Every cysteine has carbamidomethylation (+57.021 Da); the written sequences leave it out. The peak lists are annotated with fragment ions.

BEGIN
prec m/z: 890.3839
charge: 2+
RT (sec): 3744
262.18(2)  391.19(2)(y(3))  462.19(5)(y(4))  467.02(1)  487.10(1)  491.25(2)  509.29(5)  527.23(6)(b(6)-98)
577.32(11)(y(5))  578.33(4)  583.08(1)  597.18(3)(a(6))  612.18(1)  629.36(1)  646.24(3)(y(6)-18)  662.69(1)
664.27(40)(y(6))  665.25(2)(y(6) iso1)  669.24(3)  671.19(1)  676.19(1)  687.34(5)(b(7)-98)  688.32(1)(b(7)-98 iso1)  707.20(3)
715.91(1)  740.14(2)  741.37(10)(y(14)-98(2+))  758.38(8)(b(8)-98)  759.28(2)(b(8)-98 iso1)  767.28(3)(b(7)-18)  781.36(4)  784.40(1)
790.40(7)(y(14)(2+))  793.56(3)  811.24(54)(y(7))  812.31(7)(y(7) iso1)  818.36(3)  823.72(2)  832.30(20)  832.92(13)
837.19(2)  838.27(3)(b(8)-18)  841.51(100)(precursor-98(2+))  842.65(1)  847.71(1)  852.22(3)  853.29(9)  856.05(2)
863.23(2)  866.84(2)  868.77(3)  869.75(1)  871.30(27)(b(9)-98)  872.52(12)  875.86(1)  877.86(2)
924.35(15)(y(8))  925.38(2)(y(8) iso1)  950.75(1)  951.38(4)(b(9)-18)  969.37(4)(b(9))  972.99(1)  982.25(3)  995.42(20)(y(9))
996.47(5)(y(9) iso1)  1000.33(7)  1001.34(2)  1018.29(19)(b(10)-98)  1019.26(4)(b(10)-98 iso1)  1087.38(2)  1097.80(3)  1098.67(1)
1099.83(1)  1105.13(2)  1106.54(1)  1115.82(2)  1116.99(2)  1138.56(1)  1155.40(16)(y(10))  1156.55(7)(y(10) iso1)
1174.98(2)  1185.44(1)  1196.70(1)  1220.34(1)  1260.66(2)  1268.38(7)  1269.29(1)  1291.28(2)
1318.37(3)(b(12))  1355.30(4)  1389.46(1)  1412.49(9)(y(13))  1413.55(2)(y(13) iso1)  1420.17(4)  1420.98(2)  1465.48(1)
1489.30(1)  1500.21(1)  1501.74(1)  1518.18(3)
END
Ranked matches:
  SLS[+79.9663]GSLCALFSDAESR [75%]
  SLSGS[+79.9663]LCALFSDAESR [20%]
  S[+79.9663]LSGSLCALFSDAESR [5%]
Too few site-determining ions to place the modification firmly.
Observed mass: 1778.753 Da

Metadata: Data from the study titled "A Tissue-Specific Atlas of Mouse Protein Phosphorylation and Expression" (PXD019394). Organism of origin: Mus musculus. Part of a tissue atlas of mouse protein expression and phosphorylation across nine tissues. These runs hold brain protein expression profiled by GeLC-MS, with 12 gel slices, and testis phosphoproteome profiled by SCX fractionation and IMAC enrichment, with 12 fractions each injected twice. The sample: run type: fraction series; material: testis; extract: phosphopeptides, SCX-IMAC enrichment; fraction: 3. The proteins had been digested by trypsin. Instrument: LTQ Orbitrap (fragmentation by CID). Fragment tolerance: 0.5 m/z.